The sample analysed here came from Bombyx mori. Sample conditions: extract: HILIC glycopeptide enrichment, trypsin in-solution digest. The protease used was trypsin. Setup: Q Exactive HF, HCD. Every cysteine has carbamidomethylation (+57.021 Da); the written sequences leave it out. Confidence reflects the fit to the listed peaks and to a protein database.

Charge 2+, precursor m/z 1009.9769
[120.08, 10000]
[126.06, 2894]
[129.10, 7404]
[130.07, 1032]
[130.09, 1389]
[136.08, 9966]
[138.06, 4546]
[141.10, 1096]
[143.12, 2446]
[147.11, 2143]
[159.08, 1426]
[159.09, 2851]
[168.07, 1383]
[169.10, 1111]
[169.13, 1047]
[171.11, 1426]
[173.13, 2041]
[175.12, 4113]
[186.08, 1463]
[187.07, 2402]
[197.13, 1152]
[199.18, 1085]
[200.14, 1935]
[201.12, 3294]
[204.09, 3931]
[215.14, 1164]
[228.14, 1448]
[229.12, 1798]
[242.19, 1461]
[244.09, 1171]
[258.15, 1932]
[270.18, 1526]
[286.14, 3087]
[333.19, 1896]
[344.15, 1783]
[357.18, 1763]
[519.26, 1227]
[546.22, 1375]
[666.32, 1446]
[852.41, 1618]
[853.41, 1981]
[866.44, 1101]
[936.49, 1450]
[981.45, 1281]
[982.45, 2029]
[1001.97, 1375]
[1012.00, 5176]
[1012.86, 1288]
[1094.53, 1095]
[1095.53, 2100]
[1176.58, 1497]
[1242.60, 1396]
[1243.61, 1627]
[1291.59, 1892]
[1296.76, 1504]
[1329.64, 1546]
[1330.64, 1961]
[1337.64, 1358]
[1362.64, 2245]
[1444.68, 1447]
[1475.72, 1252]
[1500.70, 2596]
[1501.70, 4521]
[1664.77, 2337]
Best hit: GEVAYGNSFLEWFADSAR
Confidence: high
Mods: none | Theoretical neutral mass: 2017.9170 Da | Cleavages seen: 10 of 17 | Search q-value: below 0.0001 | From protein: Succinate-semialdehyde dehydrogenase, mitochondrial (A0A8R1WP59) | Location: 131-148 | Protein's organism: Bombyx mori | Neutral mass: 2017.939 Da | Stretches of unproven order: G1-E2, Y5-F9, A14-D15, S16-A17
Marked peaks:
ion	m/z
F immonium	120.08
Y immonium	136.08
a2	159.08
W immonium	159.09
y1	175.12
b2	187.07
a3	258.15
b3	286.14
y3	333.19
b4	357.18
y5	519.26
y6	666.32
y7	852.41
y8	981.45
y9	1094.53
b13	1500.70
b13 iso1	1501.70